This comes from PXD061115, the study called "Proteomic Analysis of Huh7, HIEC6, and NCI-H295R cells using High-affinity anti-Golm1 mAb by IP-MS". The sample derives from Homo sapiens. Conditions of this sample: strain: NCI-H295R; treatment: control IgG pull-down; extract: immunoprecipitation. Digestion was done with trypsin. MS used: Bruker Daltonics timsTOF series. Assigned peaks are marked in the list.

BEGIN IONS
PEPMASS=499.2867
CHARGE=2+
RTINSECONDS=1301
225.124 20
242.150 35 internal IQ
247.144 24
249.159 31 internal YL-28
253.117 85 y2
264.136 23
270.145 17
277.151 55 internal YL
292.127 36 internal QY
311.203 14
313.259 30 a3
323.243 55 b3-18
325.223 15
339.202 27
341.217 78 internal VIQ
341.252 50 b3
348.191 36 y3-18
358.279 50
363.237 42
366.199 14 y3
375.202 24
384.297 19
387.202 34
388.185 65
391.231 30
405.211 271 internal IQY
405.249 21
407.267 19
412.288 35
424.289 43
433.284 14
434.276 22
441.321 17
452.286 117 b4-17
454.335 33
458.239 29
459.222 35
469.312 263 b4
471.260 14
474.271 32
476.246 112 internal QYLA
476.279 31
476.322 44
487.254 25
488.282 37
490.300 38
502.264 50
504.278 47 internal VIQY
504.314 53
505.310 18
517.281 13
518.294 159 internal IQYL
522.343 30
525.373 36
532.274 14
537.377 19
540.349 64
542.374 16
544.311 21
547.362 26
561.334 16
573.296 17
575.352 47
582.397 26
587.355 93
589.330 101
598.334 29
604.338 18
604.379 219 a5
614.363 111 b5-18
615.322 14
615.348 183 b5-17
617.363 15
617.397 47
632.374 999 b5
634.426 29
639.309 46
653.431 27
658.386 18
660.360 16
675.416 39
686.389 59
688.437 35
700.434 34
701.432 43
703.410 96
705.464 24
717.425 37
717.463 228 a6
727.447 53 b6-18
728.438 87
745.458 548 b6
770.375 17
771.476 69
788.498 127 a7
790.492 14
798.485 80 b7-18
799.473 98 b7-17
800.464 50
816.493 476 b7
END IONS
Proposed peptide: KVIQYLAY
Reliability: 0.98
Modifications: none | Chemical formula: C49H76N10O12 | Calculated mass: 996.5644 Da | Mass error: -5.6 ppm | Matched intensity: 66% | Bonds covered: 5 of 7 | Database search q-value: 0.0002 | From protein: Myosin-9 (MYH9, P35579) | Protein positions: 186-193 | Organism: Homo sapiens | Measured neutral mass: 996.559 Da | Cleavage: one end was not made by the enzyme | Residues whose order the peaks leave open: K1-I3